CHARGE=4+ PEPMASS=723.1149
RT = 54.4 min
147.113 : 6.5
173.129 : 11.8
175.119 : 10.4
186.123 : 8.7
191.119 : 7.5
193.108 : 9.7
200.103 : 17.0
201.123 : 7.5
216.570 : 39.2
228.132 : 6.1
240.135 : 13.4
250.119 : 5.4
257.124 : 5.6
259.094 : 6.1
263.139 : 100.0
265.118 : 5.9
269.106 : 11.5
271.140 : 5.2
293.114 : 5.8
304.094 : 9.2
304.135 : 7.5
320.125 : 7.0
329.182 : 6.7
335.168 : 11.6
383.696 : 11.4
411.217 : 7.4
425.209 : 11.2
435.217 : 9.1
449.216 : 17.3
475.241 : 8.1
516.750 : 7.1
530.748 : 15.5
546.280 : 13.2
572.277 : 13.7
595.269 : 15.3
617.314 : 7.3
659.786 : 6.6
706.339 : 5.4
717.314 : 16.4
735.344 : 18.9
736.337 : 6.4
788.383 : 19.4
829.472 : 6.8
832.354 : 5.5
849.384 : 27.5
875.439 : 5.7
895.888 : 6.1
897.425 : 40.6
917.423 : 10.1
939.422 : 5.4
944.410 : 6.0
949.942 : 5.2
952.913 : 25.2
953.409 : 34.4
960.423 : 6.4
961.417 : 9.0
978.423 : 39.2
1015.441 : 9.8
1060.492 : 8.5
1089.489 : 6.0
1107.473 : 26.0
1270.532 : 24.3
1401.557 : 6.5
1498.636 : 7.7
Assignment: LSGAQAQALGLVNHAVAQNEEGNAAYHR [probable]
Error: +0.9 ppm; Protein match: Enoyl-CoA hydratase domain-containing protein 2, mitochondrial (ECHDC2, Q2TBT3); Position in protein: 200-227; Protein's organism: Bos taurus; Precursor neutral mass: 2888.430 Da
Peaks accounted for: 173.129 is a2; 175.119 is y1; 201.123 is b2; 240.135 is b3-H2O; 329.182 is b4; 475.241 is y3; 546.280 is y4; 617.314 is y5; 788.383 is y7; 917.423 is y8

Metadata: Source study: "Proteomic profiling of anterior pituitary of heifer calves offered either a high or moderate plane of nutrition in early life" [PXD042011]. The sample derives from Bos taurus. Sample conditions: material: anterior pituitary; time: 21 weeks of age. The protease used was trypsin. Spectra were acquired by HCD fragmentation; the instrument was Q Exactive HF.